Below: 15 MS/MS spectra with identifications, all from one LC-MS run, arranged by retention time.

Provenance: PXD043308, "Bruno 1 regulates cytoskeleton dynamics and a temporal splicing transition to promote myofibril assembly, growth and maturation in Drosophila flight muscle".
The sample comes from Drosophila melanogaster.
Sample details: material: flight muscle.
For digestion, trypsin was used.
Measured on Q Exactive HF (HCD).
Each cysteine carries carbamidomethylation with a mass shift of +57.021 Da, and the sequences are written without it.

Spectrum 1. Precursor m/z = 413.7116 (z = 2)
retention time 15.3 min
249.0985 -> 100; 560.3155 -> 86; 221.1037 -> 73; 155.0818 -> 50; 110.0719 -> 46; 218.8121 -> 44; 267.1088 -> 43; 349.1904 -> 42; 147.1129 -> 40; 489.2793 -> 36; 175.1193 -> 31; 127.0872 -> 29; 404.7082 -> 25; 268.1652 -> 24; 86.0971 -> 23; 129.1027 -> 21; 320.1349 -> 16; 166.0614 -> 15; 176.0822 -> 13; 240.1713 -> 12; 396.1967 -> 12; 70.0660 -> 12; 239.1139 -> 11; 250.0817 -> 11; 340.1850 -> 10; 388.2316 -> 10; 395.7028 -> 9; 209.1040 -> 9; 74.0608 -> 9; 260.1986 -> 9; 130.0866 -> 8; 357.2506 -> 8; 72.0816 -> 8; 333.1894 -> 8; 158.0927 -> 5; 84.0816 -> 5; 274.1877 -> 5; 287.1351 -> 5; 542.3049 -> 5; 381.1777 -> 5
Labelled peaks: 175.1193 (y1 +R), 274.1877 (y2 +V), 388.2316 (y3 +N), 489.2793 (y4 +T), 560.3155 (y5 +A), 349.1904 (y6++ +H), 267.1088 (b2 +EH), 158.0927 (y1-NH3), 542.3049 (y5-H2O), 340.1850 (y6-H2O++), 249.0985 (b2-H2O), 320.1349 (b3-H2O), 239.1139 (a2), 404.7082 (parent-H2O++), 209.1040 (int HA), 287.1351 (int ATN), 72.0816 (immonium V), 74.0608 (immonium T), 110.0719 (immonium H)
Putative peptide: EHATNVR
Match probability: 99%

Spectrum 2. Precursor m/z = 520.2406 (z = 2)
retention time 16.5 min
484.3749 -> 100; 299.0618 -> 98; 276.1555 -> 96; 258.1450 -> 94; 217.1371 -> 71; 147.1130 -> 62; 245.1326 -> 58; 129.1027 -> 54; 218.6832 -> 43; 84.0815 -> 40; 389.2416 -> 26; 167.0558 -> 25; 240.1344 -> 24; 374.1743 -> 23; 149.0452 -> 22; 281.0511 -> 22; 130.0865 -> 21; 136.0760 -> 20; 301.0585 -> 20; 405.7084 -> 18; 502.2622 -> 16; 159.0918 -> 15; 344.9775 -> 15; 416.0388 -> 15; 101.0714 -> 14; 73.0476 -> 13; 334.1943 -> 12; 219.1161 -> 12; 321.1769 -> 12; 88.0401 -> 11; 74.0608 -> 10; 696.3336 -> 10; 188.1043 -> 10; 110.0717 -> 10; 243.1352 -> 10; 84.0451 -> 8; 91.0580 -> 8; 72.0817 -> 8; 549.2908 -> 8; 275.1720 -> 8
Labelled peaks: 147.1130 (y1 +K), 321.1769 (y3 +SS), 549.2908 (y5 +EV), 696.3336 (y6 +M[Oxidation]), 129.1027 (y1-H2O), 130.0865 (y1-NH3), 188.1043 (a2), 72.0817 (immonium V), 74.0608 (immonium T), 84.0451 (immonium E-H2O), 84.0815 (immonium K-NH3), 101.0714 (immonium Q)
Putative peptide: NTQM[Oxidation]EVSSK
Match probability: 90%

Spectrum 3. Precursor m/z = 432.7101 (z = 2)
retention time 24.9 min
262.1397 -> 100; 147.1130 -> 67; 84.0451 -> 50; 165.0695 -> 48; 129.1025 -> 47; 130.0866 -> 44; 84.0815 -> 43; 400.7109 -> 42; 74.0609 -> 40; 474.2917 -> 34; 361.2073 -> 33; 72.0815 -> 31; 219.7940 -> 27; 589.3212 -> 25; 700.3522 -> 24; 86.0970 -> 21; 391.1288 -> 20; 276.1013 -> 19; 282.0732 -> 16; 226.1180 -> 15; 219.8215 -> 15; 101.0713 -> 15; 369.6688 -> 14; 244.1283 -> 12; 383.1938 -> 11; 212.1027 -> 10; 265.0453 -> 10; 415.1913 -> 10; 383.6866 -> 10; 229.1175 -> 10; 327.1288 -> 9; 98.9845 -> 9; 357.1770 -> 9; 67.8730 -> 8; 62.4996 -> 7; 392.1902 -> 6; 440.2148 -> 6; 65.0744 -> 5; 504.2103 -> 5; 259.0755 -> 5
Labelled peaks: 147.1130 (y1 +K), 262.1397 (y2 +D), 361.2073 (y3 +V), 474.2917 (y4 +L), 589.3212 (y5 +D), 276.1013 (b2 +M[Oxidation]Q), 391.1288 (b3 +D), 504.2103 (b4 +L), 129.1025 (y1-H2O), 130.0866 (y1-NH3), 244.1283 (y2-H2O), 700.3522 (y6-NH3), 212.1027 (b2-CH4SO), 259.0755 (b2-NH3), 327.1288 (b3-CH4SO), 440.2148 (b4-CH4SO), 400.7109 (parent-CH4SO++), 229.1175 (int DL), 357.1770 (int QDL), 72.0815 (immonium V), 84.0451 (immonium Q-NH3), 84.0815 (immonium K-NH3), 86.0970 (immonium L/I), 101.0713 (immonium Q)
Putative peptide: M[Oxidation]QDLVDK
Match probability: 99%

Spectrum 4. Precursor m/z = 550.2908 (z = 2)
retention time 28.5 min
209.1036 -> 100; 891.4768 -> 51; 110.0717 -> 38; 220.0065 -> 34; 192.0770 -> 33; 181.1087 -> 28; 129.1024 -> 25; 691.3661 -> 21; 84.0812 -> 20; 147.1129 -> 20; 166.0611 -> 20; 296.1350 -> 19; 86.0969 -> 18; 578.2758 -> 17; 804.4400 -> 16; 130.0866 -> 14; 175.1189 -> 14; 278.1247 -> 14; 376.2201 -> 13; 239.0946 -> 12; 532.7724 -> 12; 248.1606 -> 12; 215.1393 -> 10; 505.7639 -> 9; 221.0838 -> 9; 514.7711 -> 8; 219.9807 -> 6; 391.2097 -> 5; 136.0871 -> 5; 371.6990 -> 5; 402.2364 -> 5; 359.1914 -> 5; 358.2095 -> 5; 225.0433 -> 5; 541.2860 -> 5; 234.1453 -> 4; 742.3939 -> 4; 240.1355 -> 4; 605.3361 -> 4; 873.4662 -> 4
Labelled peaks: 147.1129 (y1 +K), 248.1606 (y2 +T), 376.2201 (y3 +Q), 578.2758 (y5 +SD), 691.3661 (y6 +L), 804.4400 (y7 +I), 891.4768 (y8 +S), 514.7711 (y9++ +H), 209.1036 (b2 +AH), 296.1350 (b3 +S), 129.1024 (y1-H2O), 130.0866 (y1-NH3), 358.2095 (y3-H2O), 359.1914 (y3-NH3), 873.4662 (y8-H2O), 505.7639 (y9-H2O++), 278.1247 (b3-H2O), 391.2097 (b4-H2O), 181.1087 (a2), 541.2860 (parent-H2O++), 84.0812 (immonium K-NH3), 86.0969 (immonium L/I), 110.0717 (immonium H)
Putative peptide: AHSILSDQTK
Match probability: 99%

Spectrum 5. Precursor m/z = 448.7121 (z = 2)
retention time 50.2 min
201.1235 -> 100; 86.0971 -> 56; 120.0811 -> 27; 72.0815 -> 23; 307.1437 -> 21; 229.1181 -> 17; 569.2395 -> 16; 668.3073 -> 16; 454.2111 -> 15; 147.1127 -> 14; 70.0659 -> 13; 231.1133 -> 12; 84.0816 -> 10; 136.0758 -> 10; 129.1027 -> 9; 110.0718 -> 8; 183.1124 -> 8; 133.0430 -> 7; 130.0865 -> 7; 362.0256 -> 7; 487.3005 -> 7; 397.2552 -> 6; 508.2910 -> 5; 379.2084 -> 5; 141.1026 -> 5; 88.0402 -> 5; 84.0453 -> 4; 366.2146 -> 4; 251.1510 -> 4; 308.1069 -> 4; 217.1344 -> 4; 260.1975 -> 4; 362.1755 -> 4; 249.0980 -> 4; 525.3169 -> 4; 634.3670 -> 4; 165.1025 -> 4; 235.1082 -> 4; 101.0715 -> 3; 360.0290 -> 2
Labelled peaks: 147.1127 (y1 +K), 307.1437 (y2 +C), 454.2111 (y3 +F), 569.2395 (y4 +D), 668.3073 (y5 +V), 229.1181 (b2 +DL), 129.1027 (y1-H2O), 130.0865 (y1-NH3), 88.0402 (a1), 201.1235 (a2), 308.1069 (int FC), 72.0815 (immonium V), 84.0816 (immonium K-NH3), 86.0971 (immonium L/I), 120.0811 (immonium F), 133.0430 (immonium C(cam))
Putative peptide: DLVDFCK
Match probability: 99%

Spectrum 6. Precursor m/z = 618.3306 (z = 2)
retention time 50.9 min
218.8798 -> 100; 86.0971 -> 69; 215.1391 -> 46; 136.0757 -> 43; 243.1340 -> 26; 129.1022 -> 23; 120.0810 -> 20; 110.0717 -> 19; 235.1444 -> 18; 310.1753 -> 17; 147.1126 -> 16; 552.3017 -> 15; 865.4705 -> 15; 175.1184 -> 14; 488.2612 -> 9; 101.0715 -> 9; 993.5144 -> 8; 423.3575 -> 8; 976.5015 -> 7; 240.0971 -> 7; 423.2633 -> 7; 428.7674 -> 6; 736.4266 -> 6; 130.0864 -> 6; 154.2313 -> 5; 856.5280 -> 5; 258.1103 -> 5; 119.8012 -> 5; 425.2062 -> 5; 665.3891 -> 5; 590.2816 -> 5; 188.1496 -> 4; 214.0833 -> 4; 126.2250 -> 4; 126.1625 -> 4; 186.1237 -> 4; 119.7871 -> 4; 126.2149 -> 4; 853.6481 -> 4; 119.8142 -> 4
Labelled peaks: 147.1126 (y1 +K), 310.1753 (y2 +Y), 423.2633 (y3 +L), 552.3017 (y4 +E), 665.3891 (y5 +I), 736.4266 (y6 +A), 865.4705 (y7 +E), 993.5144 (y8 +Q), 243.1340 (b2 +LE), 129.1022 (y1-H2O), 130.0864 (y1-NH3), 976.5015 (y8-NH3), 488.2612 (y8-H2O++), 215.1391 (a2), 240.0971 (int EQ-H2O), 258.1103 (int EQ), 86.0971 (immonium L/I), 101.0715 (immonium Q), 136.0757 (immonium Y)
Putative peptide: LEQEAIELYK
Match probability: 99%

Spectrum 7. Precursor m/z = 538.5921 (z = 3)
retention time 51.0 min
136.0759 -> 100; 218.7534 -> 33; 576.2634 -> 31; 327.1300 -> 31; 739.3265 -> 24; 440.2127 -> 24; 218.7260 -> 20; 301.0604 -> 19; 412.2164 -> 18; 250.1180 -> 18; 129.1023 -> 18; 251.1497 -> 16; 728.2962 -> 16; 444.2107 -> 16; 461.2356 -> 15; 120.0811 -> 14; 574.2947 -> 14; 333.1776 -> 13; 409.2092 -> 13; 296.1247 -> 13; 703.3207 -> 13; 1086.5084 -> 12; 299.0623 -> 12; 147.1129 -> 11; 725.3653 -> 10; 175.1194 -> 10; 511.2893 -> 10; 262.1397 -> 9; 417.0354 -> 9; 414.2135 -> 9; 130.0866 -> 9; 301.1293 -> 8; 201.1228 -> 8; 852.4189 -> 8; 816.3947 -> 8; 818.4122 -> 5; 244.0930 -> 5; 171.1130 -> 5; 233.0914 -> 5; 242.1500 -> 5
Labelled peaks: 147.1129 (y1 +K), 262.1397 (y2 +D), 333.1776 (y3 +A), 461.2356 (y4 +Q), 576.2634 (y5 +D), 739.3265 (y6 +Y), 1086.5084 (y9 +YAL), 129.1023 (y1-H2O), 130.0866 (y1-NH3), 444.2107 (y4-NH3), 250.1180 (a2), 244.0930 (int DQ), 251.1497 (int LH), 301.1293 (int HY), 414.2135 (int YLH), 136.0759 (immonium Y)
Putative peptide: NYLHYALYDQADK
Match probability: 99%

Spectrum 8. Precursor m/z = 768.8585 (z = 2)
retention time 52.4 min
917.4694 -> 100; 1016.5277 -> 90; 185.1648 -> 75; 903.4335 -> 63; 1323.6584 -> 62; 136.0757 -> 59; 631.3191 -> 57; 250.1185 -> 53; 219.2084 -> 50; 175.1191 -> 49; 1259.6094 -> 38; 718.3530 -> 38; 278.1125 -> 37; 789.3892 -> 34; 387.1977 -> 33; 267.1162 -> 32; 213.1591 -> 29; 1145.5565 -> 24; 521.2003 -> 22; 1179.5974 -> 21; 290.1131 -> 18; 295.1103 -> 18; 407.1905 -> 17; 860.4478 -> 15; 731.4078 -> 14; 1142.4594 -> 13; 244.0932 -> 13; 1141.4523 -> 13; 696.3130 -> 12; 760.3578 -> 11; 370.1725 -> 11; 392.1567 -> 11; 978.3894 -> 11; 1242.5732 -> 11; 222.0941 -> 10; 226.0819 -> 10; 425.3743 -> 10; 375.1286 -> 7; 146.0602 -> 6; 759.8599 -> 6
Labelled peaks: 175.1191 (y1 +R), 387.1977 (y3 +PD), 631.3191 (y5 +PF), 718.3530 (y6 +S), 789.3892 (y7 +A), 903.4335 (y8 +N), 1016.5277 (y9 +L), 1145.5565 (y10 +E), 1259.6094 (y11 +N), 278.1125 (b2 +NY), 392.1567 (b3 +N), 521.2003 (b4 +E), 370.1725 (y3-NH3), 1242.5732 (y11-NH3), 375.1286 (b3-NH3), 250.1185 (a2), 759.8599 (parent-H2O++), 226.0819 (int NE-H2O), 244.0932 (int NE), 136.0757 (immonium Y), 760.3578 (parent-H2O++ isotope)
Putative peptide: NYNELNASPFPDR
Match probability: 99%
Probable co-eluting peptide: VIGSYVGENTELVR (2+), giving 213.1591 (b2), 731.4078 (y6), 860.4478 (y7), 917.4694 (y8), 1179.5974 (y10), 1323.6584 (y12)

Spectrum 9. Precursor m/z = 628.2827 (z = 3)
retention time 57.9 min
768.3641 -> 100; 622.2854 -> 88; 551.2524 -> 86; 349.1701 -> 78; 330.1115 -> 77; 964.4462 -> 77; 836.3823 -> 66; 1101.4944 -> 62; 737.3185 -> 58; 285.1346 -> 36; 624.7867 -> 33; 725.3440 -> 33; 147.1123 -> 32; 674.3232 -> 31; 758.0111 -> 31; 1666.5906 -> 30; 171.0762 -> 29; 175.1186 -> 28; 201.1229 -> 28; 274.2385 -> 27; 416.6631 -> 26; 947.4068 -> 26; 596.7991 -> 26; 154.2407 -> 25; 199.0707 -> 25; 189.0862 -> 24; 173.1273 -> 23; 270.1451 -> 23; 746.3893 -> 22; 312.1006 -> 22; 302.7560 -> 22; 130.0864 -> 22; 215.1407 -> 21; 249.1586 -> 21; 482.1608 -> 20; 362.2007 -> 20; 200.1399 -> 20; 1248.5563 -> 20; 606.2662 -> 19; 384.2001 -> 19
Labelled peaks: 147.1123 (y1 +K), 349.1701 (y3 +SD), 622.2854 (y5 +CL), 737.3185 (y6 +D), 836.3823 (y7 +V), 964.4462 (y8 +Q), 1101.4944 (y9 +H), 551.2524 (y9++), 1248.5563 (y10 +F), 624.7867 (y10++), 674.3232 (y11++ +V), 768.3641 (y13++ +ST), 130.0864 (y1-NH3), 947.4068 (y8-NH3), 199.0707 (b2-H2O), 330.1115 (b3-H2O), 189.0862 (a2), 173.1273 (int TV-CO), 201.1229 (int TV), 285.1346 (int FH), 384.2001 (int VFH)
Putative peptide: ESMSTVFHQVDCLSDK
Match probability: 99%

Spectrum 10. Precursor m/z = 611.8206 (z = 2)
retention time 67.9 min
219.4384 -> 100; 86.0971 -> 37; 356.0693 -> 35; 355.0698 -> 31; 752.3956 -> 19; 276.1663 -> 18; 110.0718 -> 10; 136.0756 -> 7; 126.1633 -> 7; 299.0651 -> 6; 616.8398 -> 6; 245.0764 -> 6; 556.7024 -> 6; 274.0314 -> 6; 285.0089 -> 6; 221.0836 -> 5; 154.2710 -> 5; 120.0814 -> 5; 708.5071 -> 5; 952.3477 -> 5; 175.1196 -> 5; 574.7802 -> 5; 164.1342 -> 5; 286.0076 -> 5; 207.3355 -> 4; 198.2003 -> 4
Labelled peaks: 175.1196 (y1 +R), 276.1663 (y2 +T), 752.3956 (y6), 245.0764 (b2 +ED), 86.0971 (immonium L/I), 120.0814 (immonium F)
Putative peptide: EDLITFIDTR
Match probability: 90%

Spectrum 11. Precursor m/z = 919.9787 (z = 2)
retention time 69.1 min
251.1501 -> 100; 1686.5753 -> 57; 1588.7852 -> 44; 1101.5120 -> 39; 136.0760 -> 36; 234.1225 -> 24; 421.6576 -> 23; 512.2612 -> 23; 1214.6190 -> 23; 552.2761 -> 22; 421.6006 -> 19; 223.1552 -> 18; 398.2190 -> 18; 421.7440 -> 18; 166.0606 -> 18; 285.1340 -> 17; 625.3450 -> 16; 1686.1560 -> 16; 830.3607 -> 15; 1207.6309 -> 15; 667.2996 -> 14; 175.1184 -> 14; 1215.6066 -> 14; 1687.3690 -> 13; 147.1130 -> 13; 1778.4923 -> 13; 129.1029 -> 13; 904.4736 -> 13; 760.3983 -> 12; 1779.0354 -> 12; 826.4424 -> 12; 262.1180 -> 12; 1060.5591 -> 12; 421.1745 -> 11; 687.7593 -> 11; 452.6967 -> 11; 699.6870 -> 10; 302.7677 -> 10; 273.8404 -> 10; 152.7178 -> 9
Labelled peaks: 147.1130 (y1 +K), 552.2761 (y4 +YNQ), 667.2996 (y5 +D), 830.3607 (y6 +Y), 1101.5120 (y9 +SAI), 1214.6190 (y10 +I), 1588.7852 (y13 +FNI), 251.1501 (b2 +IH), 398.2190 (b3 +F), 512.2612 (b4 +N), 625.3450 (b5 +I), 129.1029 (y1-H2O), 223.1552 (a2), 234.1225 (int FN-CO), 262.1180 (int FN), 285.1340 (int HF), 136.0760 (immonium Y)
Putative peptide: IHFNIISAIYDYNQK
Match probability: 99%

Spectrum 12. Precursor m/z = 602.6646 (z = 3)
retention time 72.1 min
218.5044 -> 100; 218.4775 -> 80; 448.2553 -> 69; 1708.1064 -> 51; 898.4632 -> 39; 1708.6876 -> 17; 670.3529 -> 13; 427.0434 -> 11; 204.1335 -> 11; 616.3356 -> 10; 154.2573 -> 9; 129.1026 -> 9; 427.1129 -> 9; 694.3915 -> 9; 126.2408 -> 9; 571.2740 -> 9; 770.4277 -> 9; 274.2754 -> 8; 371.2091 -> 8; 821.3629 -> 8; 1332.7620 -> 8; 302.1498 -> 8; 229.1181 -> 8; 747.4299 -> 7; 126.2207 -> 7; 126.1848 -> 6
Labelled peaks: 204.1335 (y2 +GK), 448.2553 (y4 +PF), 694.3915 (y6 +FV), 670.3529 (b6), 898.4632 (b8 +VE), 129.1026 (y1-H2O), 302.1498 (int PFG)
Putative peptide: GELRDVVELTFVPFGK
Match probability: 90%

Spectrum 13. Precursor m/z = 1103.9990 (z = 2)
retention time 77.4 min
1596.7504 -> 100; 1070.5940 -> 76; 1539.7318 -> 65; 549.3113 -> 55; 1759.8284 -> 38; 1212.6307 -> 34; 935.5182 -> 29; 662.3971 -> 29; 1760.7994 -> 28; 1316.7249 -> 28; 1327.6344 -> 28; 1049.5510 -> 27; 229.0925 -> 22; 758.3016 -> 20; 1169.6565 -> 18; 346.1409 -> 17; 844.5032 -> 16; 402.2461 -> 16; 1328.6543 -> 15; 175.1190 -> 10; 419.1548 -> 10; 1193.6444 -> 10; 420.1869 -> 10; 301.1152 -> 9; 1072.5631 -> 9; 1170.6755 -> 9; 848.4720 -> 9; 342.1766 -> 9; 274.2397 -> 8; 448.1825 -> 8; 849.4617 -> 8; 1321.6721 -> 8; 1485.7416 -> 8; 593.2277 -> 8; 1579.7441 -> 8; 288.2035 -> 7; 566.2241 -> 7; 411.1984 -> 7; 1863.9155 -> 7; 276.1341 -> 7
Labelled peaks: 175.1190 (y1 +R), 288.2035 (y2 +L), 402.2461 (y3 +N), 549.3113 (y4 +F), 662.3971 (y5 +I), 848.4720 (y6 +W), 935.5182 (y7 +S), 1049.5510 (y8 +N), 1212.6307 (y9 +Y), 1327.6344 (y10 +D), 1539.7318 (y12 +PD), 1596.7504 (y13 +G), 1759.8284 (y14 +Y), 301.1152 (b4), 448.1825 (b5 +F), 1579.7441 (y13-NH3), 593.2277 (b6-H2O), 420.1869 (a5), 276.1341 (int AGF)
Putative peptide: GDAGFYGPDDYNSWIFNLR
Match probability: 99%

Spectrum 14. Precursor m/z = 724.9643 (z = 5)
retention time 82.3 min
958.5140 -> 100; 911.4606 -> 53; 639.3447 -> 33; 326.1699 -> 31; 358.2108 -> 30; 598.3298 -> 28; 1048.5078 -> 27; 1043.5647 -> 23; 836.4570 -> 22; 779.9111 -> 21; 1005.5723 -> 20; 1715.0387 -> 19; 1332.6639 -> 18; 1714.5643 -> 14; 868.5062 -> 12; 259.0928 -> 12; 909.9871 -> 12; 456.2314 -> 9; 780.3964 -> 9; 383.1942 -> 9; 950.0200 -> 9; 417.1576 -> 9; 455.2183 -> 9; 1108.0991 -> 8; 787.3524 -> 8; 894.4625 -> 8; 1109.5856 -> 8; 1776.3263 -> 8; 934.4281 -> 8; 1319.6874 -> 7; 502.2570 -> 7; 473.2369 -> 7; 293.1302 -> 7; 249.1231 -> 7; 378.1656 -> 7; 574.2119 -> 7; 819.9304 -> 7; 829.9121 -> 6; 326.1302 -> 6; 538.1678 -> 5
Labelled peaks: 598.3298 (y5), 911.4606 (y8 +PTD), 456.2314 (y8++), 1048.5078 (y9 +H), 1332.6639 (y11 +FH), 779.9111 (y13++ +IL), 836.4570 (y14++ +L), 909.9871 (y15++ +F), 958.5140 (y16++ +P), 639.3447 (y16+++), 1043.5647 (y18++ +GL), 1108.0991 (y19++ +E), 934.4281 (b8), 326.1699 (b3-H2O), 473.2369 (b4-H2O), 787.3524 (b7-H2O), 249.1231 (int TF), 259.0928 (int EE), 358.2108 (int LPF), 378.1656 (int TFE)
Putative peptide: EITFENAEELTEEGLPFLILFHHPTDHNSIK
Match probability: 90%

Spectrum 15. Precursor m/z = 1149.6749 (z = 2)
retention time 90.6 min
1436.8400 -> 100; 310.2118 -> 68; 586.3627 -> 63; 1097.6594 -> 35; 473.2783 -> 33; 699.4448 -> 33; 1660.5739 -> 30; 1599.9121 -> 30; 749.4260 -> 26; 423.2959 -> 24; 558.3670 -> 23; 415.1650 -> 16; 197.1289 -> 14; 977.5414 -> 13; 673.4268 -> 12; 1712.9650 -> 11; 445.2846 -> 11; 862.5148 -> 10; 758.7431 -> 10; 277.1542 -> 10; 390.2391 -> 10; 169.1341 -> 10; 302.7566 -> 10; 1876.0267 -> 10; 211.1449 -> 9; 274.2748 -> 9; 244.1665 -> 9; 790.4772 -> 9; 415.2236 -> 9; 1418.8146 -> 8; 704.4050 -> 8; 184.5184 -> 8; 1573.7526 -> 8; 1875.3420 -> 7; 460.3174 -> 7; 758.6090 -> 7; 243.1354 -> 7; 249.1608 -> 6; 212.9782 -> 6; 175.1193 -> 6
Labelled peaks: 460.3174 (y4), 673.4268 (y6 +NV), 1097.6594 (y10), 1436.8400 (y13 +PEL), 1599.9121 (y14 +Y), 1712.9650 (y15 +L), 1876.0267 (y16 +Y), 211.1449 (b2 +LP), 310.2118 (b3 +V), 423.2959 (b4 +L), 586.3627 (b5 +Y), 699.4448 (b6 +L), 862.5148 (b7 +Y), 1418.8146 (y13-H2O), 558.3670 (a5), 169.1341 (int PV-CO), 197.1289 (int PV), 243.1354 (int EL), 249.1608 (int LY-CO), 277.1542 (int LY), 390.2391 (int LYL), 473.2783 (int PVLY), 749.4260 (int PVLYLY)
Putative peptide: LPVLYLYPELPLDVNVLLSK
Match probability: 90%